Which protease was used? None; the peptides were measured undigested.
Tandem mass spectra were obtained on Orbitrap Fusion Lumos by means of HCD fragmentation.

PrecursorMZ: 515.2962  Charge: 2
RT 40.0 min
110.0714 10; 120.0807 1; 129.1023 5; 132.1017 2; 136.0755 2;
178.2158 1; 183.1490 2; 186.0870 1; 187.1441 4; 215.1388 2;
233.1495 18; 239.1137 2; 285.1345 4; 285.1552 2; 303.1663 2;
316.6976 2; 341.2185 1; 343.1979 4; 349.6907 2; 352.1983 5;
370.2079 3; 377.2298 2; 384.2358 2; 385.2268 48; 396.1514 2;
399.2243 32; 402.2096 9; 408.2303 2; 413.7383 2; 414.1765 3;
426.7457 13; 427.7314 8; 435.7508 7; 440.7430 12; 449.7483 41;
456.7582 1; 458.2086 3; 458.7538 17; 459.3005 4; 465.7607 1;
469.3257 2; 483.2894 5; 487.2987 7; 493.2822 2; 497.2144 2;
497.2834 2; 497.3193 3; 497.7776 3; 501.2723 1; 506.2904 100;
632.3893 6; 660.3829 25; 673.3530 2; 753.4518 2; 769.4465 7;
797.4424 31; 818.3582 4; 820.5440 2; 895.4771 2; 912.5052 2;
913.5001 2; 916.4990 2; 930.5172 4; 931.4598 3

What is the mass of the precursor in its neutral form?
Using (m/z − 1.00728) × 2, the mass is 1028.578 Da.

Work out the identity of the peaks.
132.1017 [y1 +I] | 233.1495 [y2 +T] | 370.2079 [y3 +H] | 930.5172 [y8] | 465.7607 [y8^2] | 384.2358 [b4] | 497.3193 [b5 +I] | 660.3829 [b6 +Y] | 797.4424 [b7 +H] | 399.2243 [b7^2] | 449.7483 [b8^2 +T] | 215.1388 [y2-H2O] | 352.1983 [y3-H2O] | 912.5052 [y8-H2O] | 456.7582 [y8-H2O^2] | 440.7430 [b8-H2O^2] | 129.1023 [a2] | 469.3257 [a5] | 632.3893 [a6] | 769.4465 [a7] | 506.2904 [precursor-H2O^2] | 239.1137 [int HT] | 110.0714 [imm H] | 136.0755 [imm Y]

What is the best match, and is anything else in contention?
VGARIYHTI
Assignment confidence: 0.99

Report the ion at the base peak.
That's precursor-H2O^2 at m/z 506.2904, in other words the whole peptide after loss of water.